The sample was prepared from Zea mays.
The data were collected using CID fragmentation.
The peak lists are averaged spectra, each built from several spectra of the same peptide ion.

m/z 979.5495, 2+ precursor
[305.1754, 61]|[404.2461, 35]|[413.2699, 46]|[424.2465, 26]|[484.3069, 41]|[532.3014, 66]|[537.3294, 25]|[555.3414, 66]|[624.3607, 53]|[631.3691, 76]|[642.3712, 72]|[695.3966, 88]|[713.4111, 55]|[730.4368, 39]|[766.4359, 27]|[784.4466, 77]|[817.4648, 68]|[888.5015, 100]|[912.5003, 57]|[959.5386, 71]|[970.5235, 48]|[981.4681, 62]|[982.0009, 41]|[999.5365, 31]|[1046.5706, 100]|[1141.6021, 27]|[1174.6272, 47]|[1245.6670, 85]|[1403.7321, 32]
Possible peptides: {"LSLVAASAAQSAASVVQVGTK": 0.99}
Mods: none
Chemical formula: C84H148N24O29
Backbone bonds with an ion: 15 of 20
Stretches of unproven order: L1-V4, G19-K21
Assigned peaks: 305.1754: y(3) | 404.2461: y(4) | 532.3014: y(5) | 631.3691: y(6) | 730.4368: y(7) | 817.4648: y(8) | 888.5015: y(9) | 959.5386: y(10) | 1046.5706: y(11) | 1174.6272: y(12) | 1245.6670: y(13) | 1403.7321: y(15) | 413.2699: b(4) | 484.3069: b(5) | 555.3414: b(6) | 642.3712: b(7) | 713.4111: b(8) | 784.4466: b(9) | 912.5003: b(10) | 999.5365: b(11) | 1141.6021: b(13) | 537.3294: b(6)-H2O | 624.3607: b(7)-H2O | 695.3966: b(8)-H2O | 766.4359: b(9)-H2O | 970.5235: precursor-H2O 2+